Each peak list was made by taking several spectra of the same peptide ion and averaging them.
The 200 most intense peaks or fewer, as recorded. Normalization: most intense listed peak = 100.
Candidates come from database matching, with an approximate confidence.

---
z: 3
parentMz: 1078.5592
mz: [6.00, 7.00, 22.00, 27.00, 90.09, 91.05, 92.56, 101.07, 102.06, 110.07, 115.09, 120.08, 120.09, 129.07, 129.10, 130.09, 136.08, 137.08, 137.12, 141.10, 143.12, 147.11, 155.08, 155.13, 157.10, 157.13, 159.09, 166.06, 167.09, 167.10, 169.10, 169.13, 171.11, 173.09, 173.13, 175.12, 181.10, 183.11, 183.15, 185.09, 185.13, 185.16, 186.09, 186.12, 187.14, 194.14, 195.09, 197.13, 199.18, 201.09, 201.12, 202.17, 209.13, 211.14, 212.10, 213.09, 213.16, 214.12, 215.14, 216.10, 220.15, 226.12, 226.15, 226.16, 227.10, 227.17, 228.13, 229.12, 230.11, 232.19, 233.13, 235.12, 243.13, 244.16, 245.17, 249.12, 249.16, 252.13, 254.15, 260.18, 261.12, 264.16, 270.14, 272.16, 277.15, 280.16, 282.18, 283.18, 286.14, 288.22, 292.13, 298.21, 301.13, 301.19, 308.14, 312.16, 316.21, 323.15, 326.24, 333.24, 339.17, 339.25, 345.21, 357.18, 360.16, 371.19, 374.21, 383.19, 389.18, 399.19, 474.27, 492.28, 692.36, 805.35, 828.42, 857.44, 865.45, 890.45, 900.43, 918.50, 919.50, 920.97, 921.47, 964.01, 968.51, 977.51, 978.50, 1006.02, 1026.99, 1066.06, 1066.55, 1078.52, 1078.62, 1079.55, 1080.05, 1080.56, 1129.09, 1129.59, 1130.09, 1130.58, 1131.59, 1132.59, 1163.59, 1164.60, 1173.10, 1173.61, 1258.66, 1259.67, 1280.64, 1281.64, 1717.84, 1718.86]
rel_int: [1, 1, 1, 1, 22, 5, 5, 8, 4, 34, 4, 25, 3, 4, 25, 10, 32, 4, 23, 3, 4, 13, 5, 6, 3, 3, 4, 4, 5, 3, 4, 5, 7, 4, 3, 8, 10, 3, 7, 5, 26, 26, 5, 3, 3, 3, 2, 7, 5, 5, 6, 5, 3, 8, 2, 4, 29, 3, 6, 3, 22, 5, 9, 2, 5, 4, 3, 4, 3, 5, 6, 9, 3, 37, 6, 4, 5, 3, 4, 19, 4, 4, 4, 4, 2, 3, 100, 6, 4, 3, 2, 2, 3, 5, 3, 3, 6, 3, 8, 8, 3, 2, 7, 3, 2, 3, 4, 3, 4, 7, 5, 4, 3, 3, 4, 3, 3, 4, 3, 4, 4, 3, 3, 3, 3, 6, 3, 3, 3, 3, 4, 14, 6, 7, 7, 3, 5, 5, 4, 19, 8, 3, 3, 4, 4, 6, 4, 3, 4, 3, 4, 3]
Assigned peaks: y1 +K = 147.11; y2 +P = 244.16; y3 +T = 345.21; y4 +F = 492.28; y6 +AE = 692.36; y8 +PT = 890.45; y9 +S = 977.51; y12 +GFV = 1280.64; b2 +VL = 213.16; b3 +L = 326.24; b8 = 918.50; b10 +PD = 1130.58; b11 +K = 1258.66; b14(2+) +PYH = 828.42; b16(2+) +GQ = 920.97; b18(2+) +IG = 1006.02; b20(2+) +FV = 1129.09; y1-H2O = 129.10; y1-NH3 = 130.09; y2-H2O = 226.15; y4-H2O = 474.27; b17-H2O(2+) = 968.51; b21-H2O(2+) = 1163.59; a2 = 185.16; internal PTA-H2O = 252.13; internal PTA = 270.14; internal SPT = 286.14; internal HGQ = 323.15; internal SPTA = 357.18; internal PTAE = 399.19; imm(Q) = 101.07; imm(E) = 102.06; imm(H) = 110.07; imm(F) = 120.08; imm(Y) = 136.08; imm(Y) 13C = 137.08; y2 13C = 245.17; b8 13C = 919.50; b16(2+) 13C = 921.47; y9 13C = 978.50; b20(2+) 13C = 1129.59; b20(2+) 13C2 = 1130.09; b10 13C = 1131.59; b10 13C2 = 1132.59; b11 13C = 1259.67; y12 13C = 1281.64
Top candidate: VLLYTDGRPDKPYHGQIGFVSPTAEFTPK
How sure: fair, 80%
Not ruled out: VLLYTDGRPN[+0.9840]KPYHGQIGFVSPTAEFTPK - speculative, 5%

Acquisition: The sample was sourced from Escherichia coli. Fragmentation = HCD.